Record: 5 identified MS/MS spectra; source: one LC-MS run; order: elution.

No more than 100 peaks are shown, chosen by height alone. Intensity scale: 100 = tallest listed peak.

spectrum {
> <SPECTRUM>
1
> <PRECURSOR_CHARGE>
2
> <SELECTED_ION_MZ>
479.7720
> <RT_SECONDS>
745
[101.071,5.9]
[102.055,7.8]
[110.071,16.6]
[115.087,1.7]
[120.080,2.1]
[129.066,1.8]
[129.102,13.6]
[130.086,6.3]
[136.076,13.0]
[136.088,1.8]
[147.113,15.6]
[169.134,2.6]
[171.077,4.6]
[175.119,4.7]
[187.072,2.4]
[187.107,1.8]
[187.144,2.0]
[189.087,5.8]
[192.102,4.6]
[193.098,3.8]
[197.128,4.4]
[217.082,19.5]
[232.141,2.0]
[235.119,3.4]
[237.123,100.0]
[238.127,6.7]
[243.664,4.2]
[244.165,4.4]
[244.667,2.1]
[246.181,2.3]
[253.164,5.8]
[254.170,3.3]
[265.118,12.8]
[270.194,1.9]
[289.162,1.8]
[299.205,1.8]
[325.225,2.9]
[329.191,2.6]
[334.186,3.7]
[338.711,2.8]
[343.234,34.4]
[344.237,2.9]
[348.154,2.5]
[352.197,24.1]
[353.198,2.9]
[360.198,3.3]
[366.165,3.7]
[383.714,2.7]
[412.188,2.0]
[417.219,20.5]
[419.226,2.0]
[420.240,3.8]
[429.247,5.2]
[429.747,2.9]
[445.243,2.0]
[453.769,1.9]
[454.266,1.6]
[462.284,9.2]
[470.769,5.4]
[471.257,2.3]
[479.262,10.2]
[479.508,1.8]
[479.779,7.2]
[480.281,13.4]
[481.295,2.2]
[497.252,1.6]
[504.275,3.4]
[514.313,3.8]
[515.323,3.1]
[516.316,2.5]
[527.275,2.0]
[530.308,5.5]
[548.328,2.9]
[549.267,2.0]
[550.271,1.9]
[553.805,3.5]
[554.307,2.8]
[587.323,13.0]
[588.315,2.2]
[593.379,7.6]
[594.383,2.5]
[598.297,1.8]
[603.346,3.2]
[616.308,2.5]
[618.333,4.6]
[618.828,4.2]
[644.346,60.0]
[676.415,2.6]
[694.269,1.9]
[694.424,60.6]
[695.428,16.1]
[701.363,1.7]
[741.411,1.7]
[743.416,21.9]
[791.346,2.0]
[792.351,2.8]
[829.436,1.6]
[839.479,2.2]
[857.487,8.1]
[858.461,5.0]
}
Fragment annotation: y1 = 147.113 | y2 = 246.181 | y3 = 343.234 | y5 = 593.379 | y6 = 694.424 | y7 = 857.487 | y7++ = 429.247 | b2 = 265.118 | b3 = 366.165 | b5 = 616.308 | y1-H2O = 129.102 | y1-NH3 = 130.086 | y3-H2O = 325.225 | y4-H2O = 462.284 | y6-H2O = 676.415 | y6-H2O++ = 338.711 | y7-H2O = 839.479 | y7-H2O++ = 420.240 | b3-H2O = 348.154 | b5-H2O = 598.297 | a2 = 237.123 | a5 = 588.315 | precursor-H2O++ = 470.769 | precursor-NH3++ = 471.257 | PV-CO internal = 169.134 | PV internal = 197.128 | HP internal = 235.119 | HPV internal = 334.186 | TLH internal = 352.197 | immonium H = 110.071 | immonium Y = 136.076 | a2 iso1 = 238.127 | y3 iso1 = 344.237 | TLH internal iso1 = 353.198 | y7++ iso1 = 429.747 | y5 iso1 = 594.383 | y6 iso1 = 695.428
Interpretation: TYTLHPVK
Chance of being right: 99%
Other contenders: -

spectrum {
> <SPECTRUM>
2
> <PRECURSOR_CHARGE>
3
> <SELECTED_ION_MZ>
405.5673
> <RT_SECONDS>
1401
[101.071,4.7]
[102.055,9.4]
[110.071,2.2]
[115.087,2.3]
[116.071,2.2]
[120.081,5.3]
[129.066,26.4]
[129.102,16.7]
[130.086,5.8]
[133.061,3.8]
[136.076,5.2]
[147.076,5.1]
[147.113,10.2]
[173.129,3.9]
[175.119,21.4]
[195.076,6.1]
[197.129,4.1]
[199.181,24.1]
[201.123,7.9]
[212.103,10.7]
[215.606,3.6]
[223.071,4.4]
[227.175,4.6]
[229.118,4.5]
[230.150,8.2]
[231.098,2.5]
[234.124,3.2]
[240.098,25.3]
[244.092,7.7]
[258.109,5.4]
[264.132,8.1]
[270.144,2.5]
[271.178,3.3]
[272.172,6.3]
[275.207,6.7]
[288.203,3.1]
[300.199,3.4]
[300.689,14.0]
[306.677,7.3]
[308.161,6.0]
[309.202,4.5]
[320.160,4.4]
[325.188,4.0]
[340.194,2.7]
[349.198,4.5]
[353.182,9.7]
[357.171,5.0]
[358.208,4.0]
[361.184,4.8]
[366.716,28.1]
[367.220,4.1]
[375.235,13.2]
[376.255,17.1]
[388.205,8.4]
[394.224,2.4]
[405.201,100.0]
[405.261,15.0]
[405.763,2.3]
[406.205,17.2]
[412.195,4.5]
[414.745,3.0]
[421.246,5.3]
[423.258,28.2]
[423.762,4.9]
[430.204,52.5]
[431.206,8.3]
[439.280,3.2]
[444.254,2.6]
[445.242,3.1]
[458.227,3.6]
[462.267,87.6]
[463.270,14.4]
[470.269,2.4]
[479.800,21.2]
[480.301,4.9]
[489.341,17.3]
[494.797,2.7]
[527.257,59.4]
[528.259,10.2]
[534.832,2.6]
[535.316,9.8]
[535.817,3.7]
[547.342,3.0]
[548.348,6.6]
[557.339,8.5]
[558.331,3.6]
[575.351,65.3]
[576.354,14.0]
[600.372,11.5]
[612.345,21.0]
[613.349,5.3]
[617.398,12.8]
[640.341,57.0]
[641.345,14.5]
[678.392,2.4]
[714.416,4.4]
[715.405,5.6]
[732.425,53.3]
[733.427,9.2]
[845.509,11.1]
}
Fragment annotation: y1 = 175.119 | y2 = 288.203 | y3 = 375.235 | y4 = 462.267 | y5 = 575.351 | b4 = 430.204 | b4++ = 215.606 | b5 = 527.257 | b5++ = 264.132 | b6 = 640.341 | y2-NH3 = 271.178 | y3-NH3 = 358.208 | y4-H2O = 444.254 | y4-NH3 = 445.242 | y5-H2O = 557.339 | y9-H2O++ = 470.269 | b4-H2O = 412.195 | a6 = 612.345 | b4 iso1 = 431.206 | y4 iso1 = 463.270 | b5 iso1 = 528.259 | y5 iso1 = 576.354 | a6 iso1 = 613.349 | b6 iso1 = 641.345
Interpretation: TRGDPLLSSLR
Chance of being right: 99%
Other contenders: -

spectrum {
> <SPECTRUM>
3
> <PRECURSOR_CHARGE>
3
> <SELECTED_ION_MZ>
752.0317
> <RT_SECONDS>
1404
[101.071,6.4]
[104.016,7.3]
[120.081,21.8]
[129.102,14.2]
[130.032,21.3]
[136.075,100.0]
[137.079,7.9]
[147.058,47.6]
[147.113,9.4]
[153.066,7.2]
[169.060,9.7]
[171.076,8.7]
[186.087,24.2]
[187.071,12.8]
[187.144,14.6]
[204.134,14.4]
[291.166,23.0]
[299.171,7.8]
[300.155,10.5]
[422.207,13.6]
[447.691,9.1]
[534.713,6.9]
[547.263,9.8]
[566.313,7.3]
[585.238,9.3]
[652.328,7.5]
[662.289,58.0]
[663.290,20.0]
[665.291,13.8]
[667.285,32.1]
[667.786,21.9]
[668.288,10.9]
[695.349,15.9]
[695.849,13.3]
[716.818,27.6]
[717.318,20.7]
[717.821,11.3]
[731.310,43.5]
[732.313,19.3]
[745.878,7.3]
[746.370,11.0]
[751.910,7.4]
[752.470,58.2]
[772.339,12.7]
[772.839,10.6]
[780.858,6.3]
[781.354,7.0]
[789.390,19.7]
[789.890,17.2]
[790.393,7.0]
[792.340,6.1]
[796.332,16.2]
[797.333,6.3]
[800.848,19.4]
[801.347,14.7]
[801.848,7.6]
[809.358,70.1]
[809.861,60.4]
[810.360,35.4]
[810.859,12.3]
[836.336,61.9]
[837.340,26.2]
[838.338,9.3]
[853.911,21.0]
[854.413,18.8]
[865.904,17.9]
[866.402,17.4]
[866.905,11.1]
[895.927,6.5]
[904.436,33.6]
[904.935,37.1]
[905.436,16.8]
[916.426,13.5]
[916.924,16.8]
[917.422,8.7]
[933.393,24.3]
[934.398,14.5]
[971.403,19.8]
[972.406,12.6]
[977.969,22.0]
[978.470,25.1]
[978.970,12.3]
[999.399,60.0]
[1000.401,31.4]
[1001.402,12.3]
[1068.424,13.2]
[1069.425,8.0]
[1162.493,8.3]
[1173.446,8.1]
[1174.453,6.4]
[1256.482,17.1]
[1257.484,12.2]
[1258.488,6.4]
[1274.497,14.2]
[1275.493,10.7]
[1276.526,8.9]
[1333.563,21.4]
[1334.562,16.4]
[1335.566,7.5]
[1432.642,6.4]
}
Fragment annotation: y1 = 147.113 | y6 = 652.328 | y12++ = 695.349 | y13++ = 745.878 | y14++ = 789.390 | y15++ = 853.911 | y16++ = 904.436 | y17++ = 977.969 | b2 = 187.071 | b3 = 300.155 | y1-H2O = 129.102 | y16-NH3++ = 895.927 | b2-H2O = 169.060 | immonium F = 120.081 | immonium Y = 136.075 | immonium Y iso1 = 137.079 | y12++ iso1 = 695.849 | y14++ iso1 = 789.890 | y14++ iso2 = 790.393 | y15++ iso1 = 854.413 | y16++ iso1 = 904.935 | y16++ iso2 = 905.436 | y17++ iso1 = 978.470 | y17++ iso2 = 978.970
Interpretation: EGLFTESTPYRPHSPYSASK
Chance of being right: 99%
Other contenders: -

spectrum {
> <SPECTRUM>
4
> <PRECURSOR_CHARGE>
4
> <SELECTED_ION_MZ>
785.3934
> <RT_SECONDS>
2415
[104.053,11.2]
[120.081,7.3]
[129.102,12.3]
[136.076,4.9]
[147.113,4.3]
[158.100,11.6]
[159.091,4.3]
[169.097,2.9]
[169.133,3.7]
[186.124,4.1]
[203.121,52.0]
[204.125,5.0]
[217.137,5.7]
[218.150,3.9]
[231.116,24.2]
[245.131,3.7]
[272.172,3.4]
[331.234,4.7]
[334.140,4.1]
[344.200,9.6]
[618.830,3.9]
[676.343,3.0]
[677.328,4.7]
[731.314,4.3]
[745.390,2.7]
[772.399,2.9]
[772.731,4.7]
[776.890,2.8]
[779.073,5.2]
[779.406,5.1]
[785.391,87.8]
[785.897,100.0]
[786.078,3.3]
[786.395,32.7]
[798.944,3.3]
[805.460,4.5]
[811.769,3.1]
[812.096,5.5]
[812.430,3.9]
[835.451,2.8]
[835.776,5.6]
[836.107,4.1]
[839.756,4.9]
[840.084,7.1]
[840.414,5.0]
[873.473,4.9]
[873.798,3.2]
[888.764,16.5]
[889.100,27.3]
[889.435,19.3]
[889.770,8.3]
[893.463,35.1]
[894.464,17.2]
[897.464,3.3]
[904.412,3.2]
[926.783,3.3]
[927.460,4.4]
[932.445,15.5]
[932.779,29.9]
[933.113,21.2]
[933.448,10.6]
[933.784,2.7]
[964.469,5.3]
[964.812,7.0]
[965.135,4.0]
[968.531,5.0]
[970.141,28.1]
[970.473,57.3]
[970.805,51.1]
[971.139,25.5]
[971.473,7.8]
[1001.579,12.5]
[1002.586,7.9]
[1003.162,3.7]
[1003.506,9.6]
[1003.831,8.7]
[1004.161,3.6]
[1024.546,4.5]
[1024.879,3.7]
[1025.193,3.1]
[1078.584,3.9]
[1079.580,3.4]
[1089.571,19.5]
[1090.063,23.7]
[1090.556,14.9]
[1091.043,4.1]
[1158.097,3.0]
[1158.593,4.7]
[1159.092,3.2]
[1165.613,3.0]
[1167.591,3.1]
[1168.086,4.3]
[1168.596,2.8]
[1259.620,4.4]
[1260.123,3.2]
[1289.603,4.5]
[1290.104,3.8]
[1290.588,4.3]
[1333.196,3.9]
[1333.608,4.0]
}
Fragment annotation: y1 = 147.113 | y2 = 218.150 | y3 = 331.234 | y18++ = 1089.571 | y19++ = 1158.097 | y19+++ = 772.399 | y21+++ = 839.756 | y22+++ = 888.764 | y23+++ = 932.445 | y24+++ = 970.141 | y25+++ = 1003.162 | b2 = 231.116 | b3 = 344.200 | y1-H2O = 129.102 | a2 = 203.121 | precursor++++ = 785.391 | immonium M = 104.053 | immonium F = 120.081 | a2 iso1 = 204.125 | y19+++ iso1 = 772.731 | y21+++ iso1 = 840.084 | y21+++ iso2 = 840.414 | y22+++ iso1 = 889.100 | y22+++ iso2 = 889.435 | y22+++ iso3 = 889.770 | y23+++ iso1 = 932.779 | y23+++ iso2 = 933.113 | y23+++ iso3 = 933.448 | y24+++ iso1 = 970.473 | y24+++ iso2 = 970.805 | y24+++ iso3 = 971.139 | y18++ iso1 = 1090.063 | y18++ iso2 = 1090.556 | y19++ iso1 = 1158.593 | y19++ iso2 = 1159.092
Interpretation: MVLMFSDHPDIFEFINTKNRQEDIAK
Chance of being right: 99%
Other contenders: -

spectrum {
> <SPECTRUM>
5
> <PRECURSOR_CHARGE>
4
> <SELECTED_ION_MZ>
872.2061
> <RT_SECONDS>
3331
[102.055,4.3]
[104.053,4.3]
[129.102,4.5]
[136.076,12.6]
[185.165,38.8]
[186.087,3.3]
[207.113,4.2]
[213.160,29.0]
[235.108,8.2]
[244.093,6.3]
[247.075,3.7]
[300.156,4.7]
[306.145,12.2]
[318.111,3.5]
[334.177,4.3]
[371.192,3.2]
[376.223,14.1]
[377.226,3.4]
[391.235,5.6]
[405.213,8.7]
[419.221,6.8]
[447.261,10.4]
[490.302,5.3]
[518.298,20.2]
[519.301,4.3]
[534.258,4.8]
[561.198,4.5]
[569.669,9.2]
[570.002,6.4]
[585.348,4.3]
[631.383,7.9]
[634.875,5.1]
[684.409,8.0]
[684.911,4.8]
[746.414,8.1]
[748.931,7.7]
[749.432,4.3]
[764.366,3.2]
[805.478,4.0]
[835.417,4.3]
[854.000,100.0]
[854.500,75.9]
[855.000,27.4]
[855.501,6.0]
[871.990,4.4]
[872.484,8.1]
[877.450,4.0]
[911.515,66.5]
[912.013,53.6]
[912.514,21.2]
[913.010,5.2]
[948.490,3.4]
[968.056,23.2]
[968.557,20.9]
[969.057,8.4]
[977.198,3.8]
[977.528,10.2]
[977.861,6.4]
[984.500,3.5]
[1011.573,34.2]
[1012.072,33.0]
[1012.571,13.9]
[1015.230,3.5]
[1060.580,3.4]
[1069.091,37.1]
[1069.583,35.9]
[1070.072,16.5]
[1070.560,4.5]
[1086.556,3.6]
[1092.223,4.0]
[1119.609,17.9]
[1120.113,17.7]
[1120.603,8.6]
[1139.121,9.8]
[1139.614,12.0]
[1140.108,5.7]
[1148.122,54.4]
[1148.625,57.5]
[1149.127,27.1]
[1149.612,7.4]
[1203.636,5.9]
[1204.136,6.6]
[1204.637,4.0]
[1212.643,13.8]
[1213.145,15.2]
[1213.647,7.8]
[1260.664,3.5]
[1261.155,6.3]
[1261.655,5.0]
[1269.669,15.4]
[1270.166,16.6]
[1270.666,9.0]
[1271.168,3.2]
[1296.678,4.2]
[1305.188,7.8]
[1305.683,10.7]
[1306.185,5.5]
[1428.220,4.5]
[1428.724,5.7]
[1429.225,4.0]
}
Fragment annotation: y5 = 585.348 | y11++ = 634.875 | y12++ = 684.409 | y13++ = 748.931 | y14++ = 805.478 | y15++ = 854.000 | y15+++ = 569.669 | y16++ = 911.515 | y17++ = 968.056 | y18++ = 1011.573 | y19++ = 1069.091 | y20++ = 1119.609 | y21++ = 1148.122 | y22++ = 1212.643 | y23++ = 1269.669 | y24++ = 1305.188 | y26++ = 1428.220 | b2 = 213.160 | b3 = 376.223 | b4 = 447.261 | b5 = 518.298 | b6 = 631.383 | b7 = 746.414 | b8 = 877.450 | b9 = 948.490 | y19-NH3++ = 1060.580 | y21-H2O++ = 1139.121 | y22-H2O++ = 1203.636 | y23-H2O++ = 1260.664 | y23-NH3++ = 1261.155 | y24-NH3++ = 1296.678 | a2 = 185.165 | a5 = 490.302 | AN internal = 186.087 | YA-CO internal = 207.113 | YA internal = 235.108 | NE internal = 244.093 | DM internal = 247.075 | AID internal = 300.156 | YAA internal = 306.145 | DMA internal = 318.111 | VYA internal = 334.177 | AAID internal = 371.192 | VYAA internal = 405.213 | immonium E = 102.055 | immonium M = 104.053 | immonium Y = 136.076 | b3 iso1 = 377.226 | b5 iso1 = 519.301 | y15+++ iso1 = 570.002 | y12++ iso1 = 684.911 | y13++ iso1 = 749.432 | y15++ iso1 = 854.500 | y15++ iso2 = 855.000 | y15++ iso3 = 855.501 | y16++ iso1 = 912.013 | y16++ iso2 = 912.514 | y16++ iso3 = 913.010 | y17++ iso1 = 968.557 | y17++ iso2 = 969.057 | y18++ iso1 = 1012.072 | y18++ iso2 = 1012.571 | y20++ iso1 = 1120.113 | y21-H2O++ iso1 = 1139.614 | y21-H2O++ iso2 = 1140.108 | y21++ iso1 = 1148.625 | y21++ iso2 = 1149.127 | y22-H2O++ iso1 = 1204.136 | y22-H2O++ iso2 = 1204.637 | y22++ iso1 = 1213.145 | y22++ iso2 = 1213.647 | y23-NH3++ iso1 = 1261.655 | y23++ iso1 = 1270.166 | y23++ iso2 = 1270.666 | y23++ iso3 = 1271.168 | y24++ iso1 = 1305.683 | y24++ iso2 = 1306.185 | y26++ iso1 = 1428.724 | y26++ iso2 = 1429.225
Interpretation: IVYAAIDMANEGTDSIDPLEVITRAIENAKPR
Chance of being right: 99%
Other contenders: -

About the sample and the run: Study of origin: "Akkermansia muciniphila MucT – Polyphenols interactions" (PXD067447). Material from Akkermansia muciniphila ATCC BAA-835 was analysed. The sample: strain: MucT (ATCC BAA-835); material: cells; medium: basal medium; treatment: vehicle control; time: 12 h. Peptides were generated by digestion with trypsin. The instrument was Orbitrap Exploris 480, and the fragmentation method was HCD.